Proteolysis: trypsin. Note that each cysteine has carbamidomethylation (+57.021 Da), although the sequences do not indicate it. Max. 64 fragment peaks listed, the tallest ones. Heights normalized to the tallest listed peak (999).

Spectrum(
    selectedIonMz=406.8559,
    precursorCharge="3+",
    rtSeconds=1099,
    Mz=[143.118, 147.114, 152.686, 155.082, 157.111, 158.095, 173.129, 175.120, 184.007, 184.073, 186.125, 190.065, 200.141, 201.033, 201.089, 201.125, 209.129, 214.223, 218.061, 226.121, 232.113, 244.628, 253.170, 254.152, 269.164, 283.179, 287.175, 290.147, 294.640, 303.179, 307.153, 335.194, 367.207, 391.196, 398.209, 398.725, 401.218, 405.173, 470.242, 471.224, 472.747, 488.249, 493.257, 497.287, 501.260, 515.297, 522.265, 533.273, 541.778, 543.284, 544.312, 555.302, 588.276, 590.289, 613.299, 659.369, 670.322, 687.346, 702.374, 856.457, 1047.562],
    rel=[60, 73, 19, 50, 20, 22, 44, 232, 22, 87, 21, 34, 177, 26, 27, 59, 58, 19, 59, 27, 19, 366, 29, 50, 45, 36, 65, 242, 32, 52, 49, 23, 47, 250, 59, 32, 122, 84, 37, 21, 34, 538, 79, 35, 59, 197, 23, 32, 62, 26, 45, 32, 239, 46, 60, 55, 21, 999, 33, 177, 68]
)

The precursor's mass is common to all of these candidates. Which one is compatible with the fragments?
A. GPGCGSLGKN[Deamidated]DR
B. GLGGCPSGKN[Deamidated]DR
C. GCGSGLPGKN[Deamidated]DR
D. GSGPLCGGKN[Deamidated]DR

Choice C (GCGSGLPGKN[Deamidated]DR). Ion matches (b and y): 6 for A, 5 for B, 9 for C and 5 for D.

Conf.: near certain, 99%
Ion assignments: y1 (175.12) | y2 (290.15) | y3 (405.17) | y4 (533.27) | y5 (590.29) | y6 (687.35) | y9++ (472.75) | y10++ (501.26) | b2 (218.06) | y1-H2O (157.11) | y1-NH3 (158.10) | y6-NH3 (670.32) | a2 (190.07) | int. PGK (283.18) | int. PGKN[Deamidated] (398.21)